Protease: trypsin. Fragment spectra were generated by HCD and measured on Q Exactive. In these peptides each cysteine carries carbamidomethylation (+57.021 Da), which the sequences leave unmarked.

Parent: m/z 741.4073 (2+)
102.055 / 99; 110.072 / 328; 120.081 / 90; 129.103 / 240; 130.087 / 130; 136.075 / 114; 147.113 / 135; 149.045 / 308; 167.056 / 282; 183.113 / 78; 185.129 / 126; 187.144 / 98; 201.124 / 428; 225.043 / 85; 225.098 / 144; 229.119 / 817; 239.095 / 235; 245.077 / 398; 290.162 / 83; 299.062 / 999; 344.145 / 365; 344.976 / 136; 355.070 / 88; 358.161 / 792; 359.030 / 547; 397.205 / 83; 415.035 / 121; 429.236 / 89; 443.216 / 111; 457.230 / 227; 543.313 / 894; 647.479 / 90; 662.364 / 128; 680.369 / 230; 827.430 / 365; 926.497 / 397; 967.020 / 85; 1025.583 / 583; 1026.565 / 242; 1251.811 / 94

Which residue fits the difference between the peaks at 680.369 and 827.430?
The separation is 147.061, consistent with phenylalanine (F) at residue mass 147.068.

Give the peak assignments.
147.113 is y1 +K | 543.313 is y5 | 680.369 is y6 +H | 827.430 is y7 +F | 926.497 is y8 +V | 1025.583 is y9 +V | 229.119 is b2 +ID | 358.161 is b3 +E | 457.230 is b4 +V | 129.103 is y1-H2O | 130.087 is y1-NH3 | 429.236 is y4-NH3 | 201.124 is a2 | 245.077 is internal-DE | 344.145 is internal-DEV | 397.205 is internal-PLGQ(deam) | 443.216 is internal-DEVV | 102.055 is immonium E | 110.072 is immonium H | 120.081 is immonium F

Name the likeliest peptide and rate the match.
IDEVVVFHPLGQ(deam)K
Confidence: 95%

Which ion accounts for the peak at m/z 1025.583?
The signal at m/z 1025.583 corresponds to y9, namely the last 9 residues (VVFHPLGQK), charge 1+.

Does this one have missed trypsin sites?
The peptide contains none.

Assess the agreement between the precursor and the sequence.
With a calculated m/z of 741.4036, the error comes to +5.0 ppm.

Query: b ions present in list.
b2, b3 and b4.